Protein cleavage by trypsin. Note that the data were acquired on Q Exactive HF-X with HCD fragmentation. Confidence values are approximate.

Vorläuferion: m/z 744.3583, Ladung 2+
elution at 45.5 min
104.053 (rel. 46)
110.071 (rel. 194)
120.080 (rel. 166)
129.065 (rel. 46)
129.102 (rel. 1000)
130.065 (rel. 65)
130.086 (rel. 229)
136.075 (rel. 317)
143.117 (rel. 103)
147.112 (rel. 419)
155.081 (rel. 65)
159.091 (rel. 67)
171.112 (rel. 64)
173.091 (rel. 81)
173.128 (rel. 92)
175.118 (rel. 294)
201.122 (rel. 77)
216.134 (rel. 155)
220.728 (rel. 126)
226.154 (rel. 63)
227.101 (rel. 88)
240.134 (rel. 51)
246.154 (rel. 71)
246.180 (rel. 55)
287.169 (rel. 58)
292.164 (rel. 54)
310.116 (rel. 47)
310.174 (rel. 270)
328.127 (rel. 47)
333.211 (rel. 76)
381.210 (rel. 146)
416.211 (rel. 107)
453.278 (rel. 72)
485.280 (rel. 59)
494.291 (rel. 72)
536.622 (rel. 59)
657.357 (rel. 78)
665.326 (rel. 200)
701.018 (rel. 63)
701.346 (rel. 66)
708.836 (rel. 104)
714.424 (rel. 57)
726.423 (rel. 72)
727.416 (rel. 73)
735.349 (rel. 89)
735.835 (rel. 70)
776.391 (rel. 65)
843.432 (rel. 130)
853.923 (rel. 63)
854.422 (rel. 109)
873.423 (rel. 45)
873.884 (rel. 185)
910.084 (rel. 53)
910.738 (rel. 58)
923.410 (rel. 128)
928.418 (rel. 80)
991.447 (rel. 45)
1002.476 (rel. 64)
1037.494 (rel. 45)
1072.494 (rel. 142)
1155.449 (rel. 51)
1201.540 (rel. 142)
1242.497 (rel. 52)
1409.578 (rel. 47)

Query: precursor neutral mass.
Evaluating 2 × (m/z − 1.00728) gives 1486.702 Da.

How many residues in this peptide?
The peptide has 12 residues.

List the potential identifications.
ASKENDWYLAYK (secure, 99%)

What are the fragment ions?
129.102: y1-H2O | 130.086: y1-NH3 | 136.075: immonium Y | 147.112: y1 | 159.091: immonium W | 287.169: b3 | 292.164: y2-H2O | 310.174: y2 | 381.210: y3 | 416.211: b4 | 494.291: y4 | 657.357: y5 | 665.326: y10^2 | 708.836: y11^2 | 735.349: prec-H2O^2 | 735.835: prec-NH3^2 | 843.432: y6 | 1072.494: y8 | 1201.540: y9

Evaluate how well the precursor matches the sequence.
The computed m/z is 744.3619; the error is therefore -4.8 ppm.

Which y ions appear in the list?
y1, y2, y3, y4, y5, y6, y8, y9, y10 and y11.

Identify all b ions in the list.
b3 and b4.